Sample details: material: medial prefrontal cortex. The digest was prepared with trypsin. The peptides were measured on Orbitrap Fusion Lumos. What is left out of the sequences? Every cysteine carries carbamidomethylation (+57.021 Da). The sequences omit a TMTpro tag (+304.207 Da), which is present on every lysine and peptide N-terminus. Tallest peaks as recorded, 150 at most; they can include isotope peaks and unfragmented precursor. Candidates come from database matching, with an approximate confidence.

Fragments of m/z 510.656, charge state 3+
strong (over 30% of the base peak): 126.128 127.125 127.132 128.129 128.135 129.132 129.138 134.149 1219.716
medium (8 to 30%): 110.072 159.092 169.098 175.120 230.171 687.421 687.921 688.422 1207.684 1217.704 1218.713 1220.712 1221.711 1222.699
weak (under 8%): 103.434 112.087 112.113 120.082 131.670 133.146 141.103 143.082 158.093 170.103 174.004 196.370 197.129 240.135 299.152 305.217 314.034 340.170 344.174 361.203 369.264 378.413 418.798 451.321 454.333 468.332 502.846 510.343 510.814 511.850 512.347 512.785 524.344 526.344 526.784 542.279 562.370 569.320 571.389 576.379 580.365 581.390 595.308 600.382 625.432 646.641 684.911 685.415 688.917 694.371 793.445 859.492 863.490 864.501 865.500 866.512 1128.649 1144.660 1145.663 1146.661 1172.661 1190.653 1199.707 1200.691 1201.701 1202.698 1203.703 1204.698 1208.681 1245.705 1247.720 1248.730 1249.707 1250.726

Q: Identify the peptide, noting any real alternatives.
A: KVVSFWR
Conf.: 0.98

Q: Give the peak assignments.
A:
- imm. R-NH3, 112.087
- imm. F, 120.082
- tag reporter, 126.128
- tag reporter, 127.125
- tag reporter, 127.132
- tag reporter, 128.129
- tag reporter, 128.135
- tag reporter, 129.132
- tag reporter, 129.138
- tag reporter, 133.146
- tag reporter, 134.149
- y1-NH3+, 158.093
- imm. W, 159.092
- y1+, 175.120
- cleaved tag, 305.217
- y2-NH3+, 344.174
- y2+, 361.203
- b1++, 369.264
- b2++, 418.798
- b3++, 468.332
- b4-H2O++, 502.846
- b5-H2O++, 576.379
- y4+, 595.308
- y5+, 694.371
- y6+, 793.445

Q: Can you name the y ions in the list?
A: y1, y2, y4, y5 and y6.

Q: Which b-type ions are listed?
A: b1, b2 and b3.

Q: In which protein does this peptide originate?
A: Epoxide hydrolase 1 (Ephx1, Q9D379), residues 92 to 98.

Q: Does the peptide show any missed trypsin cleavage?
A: 1, namely after K1.